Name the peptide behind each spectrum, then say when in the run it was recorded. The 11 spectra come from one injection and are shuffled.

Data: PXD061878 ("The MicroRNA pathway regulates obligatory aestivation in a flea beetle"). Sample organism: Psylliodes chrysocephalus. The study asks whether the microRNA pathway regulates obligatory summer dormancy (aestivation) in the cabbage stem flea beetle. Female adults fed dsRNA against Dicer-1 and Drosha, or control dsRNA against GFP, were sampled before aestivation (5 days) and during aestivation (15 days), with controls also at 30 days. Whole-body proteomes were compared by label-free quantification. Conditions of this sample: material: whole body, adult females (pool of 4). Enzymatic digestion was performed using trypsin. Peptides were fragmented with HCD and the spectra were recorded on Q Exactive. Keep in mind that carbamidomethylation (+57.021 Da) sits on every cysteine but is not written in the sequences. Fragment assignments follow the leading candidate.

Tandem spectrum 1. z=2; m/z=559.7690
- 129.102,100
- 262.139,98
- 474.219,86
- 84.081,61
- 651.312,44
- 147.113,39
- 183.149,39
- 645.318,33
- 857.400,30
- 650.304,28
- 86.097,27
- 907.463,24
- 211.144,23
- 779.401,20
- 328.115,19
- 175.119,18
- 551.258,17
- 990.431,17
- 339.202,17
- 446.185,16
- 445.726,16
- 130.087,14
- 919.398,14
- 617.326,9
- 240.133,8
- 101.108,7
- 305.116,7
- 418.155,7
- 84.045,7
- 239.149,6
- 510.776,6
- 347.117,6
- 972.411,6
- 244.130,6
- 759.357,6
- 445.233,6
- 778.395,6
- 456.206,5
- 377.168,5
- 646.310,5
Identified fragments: 147.11 -> y1, 262.14 -> y2, 377.17 -> y3, 474.22 -> y4, 759.36 -> y6, 919.40 -> y7, 990.43 -> y8, 645.32 -> b5, 857.40 -> b7, 972.41 -> b8, 129.10 -> y1-H2O, 130.09 -> y1-NH3, 244.13 -> y2-H2O, 456.21 -> y4-H2O, 101.11 -> a1, 617.33 -> a5, 551.26 -> precursor-NH3 2+, 328.12 -> int. PDD, 347.12 -> int. CW, 418.16 -> int. ACW, 446.19 -> int. CWV, 84.08 -> K-NH3 immonium
Interpretation: KACWVPDDK - almost certain
RT: 18.2 min

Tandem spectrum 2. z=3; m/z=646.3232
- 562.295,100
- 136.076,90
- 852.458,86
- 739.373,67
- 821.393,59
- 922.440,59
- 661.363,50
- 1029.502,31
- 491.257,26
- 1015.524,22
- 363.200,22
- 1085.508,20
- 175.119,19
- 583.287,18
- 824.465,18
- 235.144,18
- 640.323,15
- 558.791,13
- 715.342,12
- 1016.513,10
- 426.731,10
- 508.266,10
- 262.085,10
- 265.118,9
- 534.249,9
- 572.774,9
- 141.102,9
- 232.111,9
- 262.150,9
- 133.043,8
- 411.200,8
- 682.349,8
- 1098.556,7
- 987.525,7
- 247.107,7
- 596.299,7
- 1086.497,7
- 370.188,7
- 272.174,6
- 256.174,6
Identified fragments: 175.12 -> y1, 262.15 -> y2, 363.20 -> y3, 491.26 -> y4, 562.30 -> y5, 661.36 -> y6, 821.39 -> y7, 411.20 -> y7 2+, 922.44 -> y8, 1085.51 -> y9, 256.17 -> b2, 583.29 -> b5, 682.35 -> b6, 739.37 -> b7, 370.19 -> b7 2+, 852.46 -> b8, 426.73 -> b8 2+, 1015.52 -> b9, 508.27 -> b9 2+, 558.79 -> b10 2+, 534.25 -> y9-H2O 2+, 1098.56 -> b10-H2O, 715.34 -> b13-NH3 2+, 824.47 -> a8, 987.53 -> a9, 640.32 -> precursor-H2O 3+, 247.11 -> int. YT-H2O, 262.09 -> int. TC, 265.12 -> int. YT, 133.04 -> C(cam) immonium, 136.08 -> Y immonium
Interpretation: VRPDDVGLYTCVAQTSR - almost certain
RT: 35.1 min

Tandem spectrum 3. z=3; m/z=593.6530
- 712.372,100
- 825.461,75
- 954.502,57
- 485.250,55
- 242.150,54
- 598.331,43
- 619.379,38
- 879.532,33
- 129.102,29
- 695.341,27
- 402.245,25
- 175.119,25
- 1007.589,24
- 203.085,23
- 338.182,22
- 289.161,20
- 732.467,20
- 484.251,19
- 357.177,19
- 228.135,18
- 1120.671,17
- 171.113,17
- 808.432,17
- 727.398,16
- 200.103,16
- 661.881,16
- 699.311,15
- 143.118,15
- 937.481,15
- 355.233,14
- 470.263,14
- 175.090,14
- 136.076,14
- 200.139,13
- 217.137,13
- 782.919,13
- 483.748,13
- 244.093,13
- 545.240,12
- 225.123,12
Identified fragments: 175.12 -> y1, 338.18 -> y2, 485.25 -> y3, 242.15 -> b2, 355.23 -> b3, 470.26 -> b4, 598.33 -> b5, 712.37 -> b6, 825.46 -> b7, 954.50 -> b8, 225.12 -> b2-NH3, 695.34 -> b6-NH3, 808.43 -> b7-NH3, 937.48 -> b8-NH3, 200.14 -> int. NL-CO, 228.14 -> int. NL, 244.09 -> int. DQ, 357.18 -> int. QLD, 136.08 -> Y immonium
Interpretation: LQLDQNLELNLFYR - almost certain
RT: 75.0 min

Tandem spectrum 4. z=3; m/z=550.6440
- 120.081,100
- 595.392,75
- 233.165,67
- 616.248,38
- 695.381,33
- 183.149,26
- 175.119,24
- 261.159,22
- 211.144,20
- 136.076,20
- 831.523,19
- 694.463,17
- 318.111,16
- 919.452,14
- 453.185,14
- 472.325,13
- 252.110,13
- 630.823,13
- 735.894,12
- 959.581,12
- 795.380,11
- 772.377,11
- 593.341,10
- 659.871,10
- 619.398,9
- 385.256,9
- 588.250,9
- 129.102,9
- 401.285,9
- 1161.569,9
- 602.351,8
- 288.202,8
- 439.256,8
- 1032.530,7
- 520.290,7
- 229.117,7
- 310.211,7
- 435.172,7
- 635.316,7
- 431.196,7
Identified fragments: 175.12 -> y1, 288.20 -> y2, 385.26 -> y3, 595.39 -> y5, 694.46 -> y6, 831.52 -> y7, 959.58 -> y8, 602.35 -> y10 2+, 659.87 -> y11 2+, 695.38 -> y12 2+, 261.16 -> b2, 233.17 -> a2, 183.15 -> int. PL-CO, 211.14 -> int. PL, 310.21 -> int. VPL, 318.11 -> int. ADM, 431.20 -> int. LADM, 120.08 -> F immonium
Interpretation: FLADMIQHVPLPLR - almost certain
RT: 68.9 min

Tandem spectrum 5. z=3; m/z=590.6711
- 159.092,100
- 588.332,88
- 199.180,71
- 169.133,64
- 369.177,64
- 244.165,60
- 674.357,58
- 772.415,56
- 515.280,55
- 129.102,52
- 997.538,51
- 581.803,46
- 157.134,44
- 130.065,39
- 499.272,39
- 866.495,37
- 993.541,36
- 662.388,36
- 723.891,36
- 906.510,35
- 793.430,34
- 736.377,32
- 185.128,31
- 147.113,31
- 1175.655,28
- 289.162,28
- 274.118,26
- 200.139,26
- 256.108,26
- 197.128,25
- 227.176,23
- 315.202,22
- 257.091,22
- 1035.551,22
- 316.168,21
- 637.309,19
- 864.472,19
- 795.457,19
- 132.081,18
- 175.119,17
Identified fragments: 175.12 -> y1, 637.31 -> y4, 736.38 -> y5, 864.47 -> y6, 1175.66 -> y9, 588.33 -> y9 2+, 674.36 -> y11 2+, 723.89 -> y12 2+, 772.42 -> y13 2+, 515.28 -> y13 3+, 227.18 -> b2, 199.18 -> a2, 369.18 -> int. PVGD, 159.09 -> W immonium
Interpretation: LIPVGDPTLKVEWFR - almost certain
Likely interfering peptide: WSLMALYAPK (2+, m/z 590.32): 147.11 -> y1, 244.17 -> y2, 274.12 -> b2, 315.20 -> y3, 662.39 -> y6, 793.43 -> y7, 906.51 -> y8, 993.54 -> y9
RT: 63.7 min

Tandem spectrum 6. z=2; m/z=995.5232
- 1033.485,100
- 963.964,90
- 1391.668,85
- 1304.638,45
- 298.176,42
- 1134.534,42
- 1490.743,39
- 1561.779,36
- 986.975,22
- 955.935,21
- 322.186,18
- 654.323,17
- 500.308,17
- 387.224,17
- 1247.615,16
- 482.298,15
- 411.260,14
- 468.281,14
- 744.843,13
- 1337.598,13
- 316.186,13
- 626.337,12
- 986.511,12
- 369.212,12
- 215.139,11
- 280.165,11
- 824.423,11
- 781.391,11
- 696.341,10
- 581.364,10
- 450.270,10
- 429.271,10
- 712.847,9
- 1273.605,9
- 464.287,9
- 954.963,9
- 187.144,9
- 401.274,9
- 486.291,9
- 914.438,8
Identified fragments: 322.19 -> y2, 1033.49 -> y8, 1134.53 -> y9, 1247.62 -> y10, 1304.64 -> y11, 1391.67 -> y12, 696.34 -> y12 2+, 1490.74 -> y13, 1561.78 -> y14, 781.39 -> y14 2+, 215.14 -> b2, 316.19 -> b3, 429.27 -> b4, 500.31 -> b5, 298.18 -> b3-H2O, 411.26 -> b4-H2O, 482.30 -> b5-H2O, 581.36 -> b6-H2O, 187.14 -> a2, 401.27 -> a4, 986.51 -> precursor-H2O 2+, 369.21 -> int. GLTP, 387.22 -> int. TTIA
Interpretation: LTTIAVSGLTPGHQYEFR - almost certain
RT: 46.4 min

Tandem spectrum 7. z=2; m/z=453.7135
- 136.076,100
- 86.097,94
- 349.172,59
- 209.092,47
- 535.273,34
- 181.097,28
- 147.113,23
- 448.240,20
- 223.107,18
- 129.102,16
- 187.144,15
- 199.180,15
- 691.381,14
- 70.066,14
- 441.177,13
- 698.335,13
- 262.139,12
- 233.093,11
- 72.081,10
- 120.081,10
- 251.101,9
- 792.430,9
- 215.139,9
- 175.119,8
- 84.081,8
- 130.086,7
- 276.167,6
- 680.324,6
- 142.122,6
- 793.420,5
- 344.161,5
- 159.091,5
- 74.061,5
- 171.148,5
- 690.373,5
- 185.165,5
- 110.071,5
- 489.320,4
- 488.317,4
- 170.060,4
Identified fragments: 147.11 -> y1, 262.14 -> y2, 349.17 -> y3, 448.24 -> y4, 535.27 -> y5, 698.34 -> y6, 209.09 -> b2, 129.10 -> y1-H2O, 130.09 -> y1-NH3, 680.32 -> y6-H2O, 441.18 -> b4-H2O, 181.10 -> a2, 344.16 -> a3, 223.11 -> int. YS-CO, 233.09 -> int. YS-H2O, 251.10 -> int. YS, 70.07 -> P immonium, 72.08 -> V immonium, 84.08 -> K-NH3 immonium, 136.08 -> Y immonium
Interpretation: (pyro)-QPYSVSDK - almost certain
RT: 25.2 min

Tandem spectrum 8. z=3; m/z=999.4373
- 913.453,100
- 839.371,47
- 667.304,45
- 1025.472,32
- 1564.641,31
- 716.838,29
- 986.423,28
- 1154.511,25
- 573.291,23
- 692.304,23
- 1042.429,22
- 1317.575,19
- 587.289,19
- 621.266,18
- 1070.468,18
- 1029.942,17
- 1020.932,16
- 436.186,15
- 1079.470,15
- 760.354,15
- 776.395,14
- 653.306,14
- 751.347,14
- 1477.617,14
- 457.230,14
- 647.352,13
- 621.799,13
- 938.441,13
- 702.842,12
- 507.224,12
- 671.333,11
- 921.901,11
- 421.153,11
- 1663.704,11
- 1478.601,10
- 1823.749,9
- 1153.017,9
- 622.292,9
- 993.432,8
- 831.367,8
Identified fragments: 436.19 -> y3, 507.22 -> y4, 621.27 -> y5, 692.30 -> y6, 839.37 -> y7, 938.44 -> y8, 1025.47 -> y9, 1154.51 -> y10, 1317.58 -> y11, 1477.62 -> y12, 1564.64 -> y13, 1663.70 -> y14, 1823.75 -> y15, 1042.43 -> y17 2+, 647.35 -> b5, 776.40 -> b6, 913.45 -> b7, 457.23 -> b7 2+, 587.29 -> b9 2+, 667.30 -> b10 2+, 716.84 -> b11 2+, 760.35 -> b12 2+, 921.90 -> b14 2+, 986.42 -> b15 2+, 1029.94 -> b16 2+, 1079.47 -> b17 2+, 1153.02 -> b18 2+, 751.35 -> b12-H2O 2+, 831.37 -> b13-H2O 2+, 1020.93 -> b16-H2O 2+, 1070.47 -> b17-H2O 2+, 993.43 -> precursor-H2O 3+, 421.15 -> int. PYC
Interpretation: YVLRDEHPYCVSCYESVFANACEK - almost certain
RT: 46.6 min

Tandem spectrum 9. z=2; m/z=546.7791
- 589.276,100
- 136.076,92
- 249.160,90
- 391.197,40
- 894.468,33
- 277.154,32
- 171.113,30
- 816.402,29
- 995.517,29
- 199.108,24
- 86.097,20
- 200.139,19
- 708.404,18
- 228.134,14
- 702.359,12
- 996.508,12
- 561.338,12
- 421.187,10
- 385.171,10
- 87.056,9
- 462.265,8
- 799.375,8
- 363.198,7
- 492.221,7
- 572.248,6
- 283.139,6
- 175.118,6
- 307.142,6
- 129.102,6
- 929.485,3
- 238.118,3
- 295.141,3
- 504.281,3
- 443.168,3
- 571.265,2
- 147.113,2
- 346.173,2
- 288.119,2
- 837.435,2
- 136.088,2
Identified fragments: 147.11 -> y1, 307.14 -> y2, 421.19 -> y3, 492.22 -> y4, 589.28 -> y5, 295.14 -> y5 2+, 702.36 -> y6, 816.40 -> y7, 929.49 -> y8, 277.15 -> b2, 391.20 -> b3, 504.28 -> b4, 129.10 -> y1-H2O, 572.25 -> y5-NH3, 799.38 -> y7-NH3, 249.16 -> a2, 363.20 -> a3, 200.14 -> int. LN-CO, 228.13 -> int. LN, 283.14 -> int. PAN, 443.17 -> int. PANC, 86.10 -> L/I immonium, 87.06 -> N immonium, 136.08 -> Y immonium
Interpretation: YLNLPANCK - almost certain
RT: 25.6 min

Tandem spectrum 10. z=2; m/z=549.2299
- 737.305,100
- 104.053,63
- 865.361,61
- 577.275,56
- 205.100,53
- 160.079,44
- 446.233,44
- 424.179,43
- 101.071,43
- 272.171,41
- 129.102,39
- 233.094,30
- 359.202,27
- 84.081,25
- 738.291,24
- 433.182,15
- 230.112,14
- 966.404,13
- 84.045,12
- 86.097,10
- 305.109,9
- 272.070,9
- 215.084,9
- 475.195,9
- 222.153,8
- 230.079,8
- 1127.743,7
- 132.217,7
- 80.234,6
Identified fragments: 272.17 -> y2, 359.20 -> y3, 446.23 -> y4, 577.28 -> y5, 737.31 -> y6, 865.36 -> y7, 433.18 -> y7 2+, 966.40 -> y8, 233.09 -> b2, 424.18 -> y7-H2O 2+, 475.20 -> y8-NH3 2+, 215.08 -> b2-H2O, 205.10 -> a2, 230.11 -> int. TQ, 84.05 -> Q-NH3 immonium, 101.07 -> Q immonium, 104.05 -> M immonium
Interpretation: MTQCMSSPR - almost certain
RT: 15.1 min

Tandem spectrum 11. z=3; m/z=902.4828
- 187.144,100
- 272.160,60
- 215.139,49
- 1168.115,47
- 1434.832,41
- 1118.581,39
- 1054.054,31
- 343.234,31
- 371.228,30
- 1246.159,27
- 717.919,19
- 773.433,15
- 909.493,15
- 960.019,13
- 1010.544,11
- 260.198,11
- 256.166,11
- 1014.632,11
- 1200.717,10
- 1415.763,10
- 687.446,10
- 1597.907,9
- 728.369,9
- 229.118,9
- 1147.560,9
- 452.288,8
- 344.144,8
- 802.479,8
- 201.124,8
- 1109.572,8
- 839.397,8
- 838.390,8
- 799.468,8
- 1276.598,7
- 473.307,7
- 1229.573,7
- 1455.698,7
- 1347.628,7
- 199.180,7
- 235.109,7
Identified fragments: 260.20 -> y2, 473.31 -> y4, 687.45 -> y6, 802.48 -> y7, 1014.63 -> y9, 1200.72 -> y11, 1434.83 -> y13, 717.92 -> y13 2+, 1597.91 -> y14, 909.49 -> y16 2+, 960.02 -> y17 2+, 1010.54 -> y18 2+, 1054.05 -> y19 2+, 1118.58 -> y20 2+, 1168.12 -> y21 2+, 1246.16 -> y23 2+, 215.14 -> b2, 272.16 -> b3, 371.23 -> b4, 1109.57 -> y20-H2O 2+, 452.29 -> b5-H2O, 187.14 -> a2, 343.23 -> a4, 201.12 -> int. VE-CO, 229.12 -> int. VE, 256.17 -> int. GVV
Interpretation: TIGVVESTTGYYPHSVLVDTINVLK - almost certain
RT: 70.0 min